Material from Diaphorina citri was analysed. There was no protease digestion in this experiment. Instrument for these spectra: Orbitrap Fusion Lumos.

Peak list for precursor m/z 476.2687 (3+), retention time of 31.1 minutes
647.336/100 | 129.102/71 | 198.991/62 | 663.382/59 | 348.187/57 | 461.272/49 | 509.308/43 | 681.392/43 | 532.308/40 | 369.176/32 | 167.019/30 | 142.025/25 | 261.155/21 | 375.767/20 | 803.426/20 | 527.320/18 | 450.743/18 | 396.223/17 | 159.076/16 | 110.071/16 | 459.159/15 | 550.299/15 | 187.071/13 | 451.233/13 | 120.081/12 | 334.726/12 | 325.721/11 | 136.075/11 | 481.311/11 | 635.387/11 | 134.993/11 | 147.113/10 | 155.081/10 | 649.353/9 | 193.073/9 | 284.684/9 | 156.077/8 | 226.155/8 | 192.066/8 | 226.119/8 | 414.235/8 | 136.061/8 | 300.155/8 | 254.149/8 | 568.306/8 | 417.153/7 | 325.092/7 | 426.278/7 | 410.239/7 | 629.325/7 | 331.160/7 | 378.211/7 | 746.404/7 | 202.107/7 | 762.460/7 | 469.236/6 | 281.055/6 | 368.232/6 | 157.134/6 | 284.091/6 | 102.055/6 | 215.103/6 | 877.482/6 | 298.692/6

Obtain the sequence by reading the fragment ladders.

Charge 3+ and m/z 476.2687 put the neutral mass of the precursor at 1425.784 Da.

y ions, from the C-terminus, starting at water plus a proton (19.018):
y1 147.113: +128.095 = K
y2 261.155: +114.042 = N
y3 348.187: +87.032 = S
y4 461.272: +113.085 = L/I
y5 532.308: +71.036 = A
y6 647.336: +115.028 = D
y7 746.404: +99.068 = V
y8 803.426: +57.022 = G
Gap between the last y ion and the whole peptide (MH+): 623.37 = a gap that this step does not resolve

b fragments, read from the N-terminus, starting with one proton (1.007):
b? 187.071: +186.064 = a gap that may be W, or A + D, or E + G (this step gives no order)
b? 414.235: +227.164 = a gap that may be K + V (this step gives no order)
b? 527.320: +113.085 = L/I
b? 681.392: +154.072 = a gap that may be G + P (this step gives no order)

Across the two ladders, b 527.320 to the complement of y 803.426: 97.05 = P

From these steps alone: <gap 186.064><gap 227.164>LPGVDALSNK. L = Leu or Ile.

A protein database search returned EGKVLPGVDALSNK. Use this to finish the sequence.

- EG: calculated 186.064, observed 186.064
- KV: calculated 227.163, observed 227.164
The peptide's calculated mass is 1425.783 Da.

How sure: firm, 99%
Labelled peaks: 647.336: y6, 129.102: y1-18, 663.382: b7-18, 348.187: y3, 461.272: y4, 509.308: b5-18, 681.392: b7, 532.308: y5, 369.176: internal-PGVD, 261.155: y2, 803.426: y8, 527.320: b5, 450.743: y9^2, 396.223: b4-18, 159.076: a2, 187.071: b2, 147.113: y1, 155.081: internal-PG, 414.235: b4, 300.155: internal-DAL, 254.149: internal-PGV, 629.325: y6-18, 331.160: y3-17, 746.404: y7, 102.055: a1, 215.103: internal-VD, 877.482: b9-18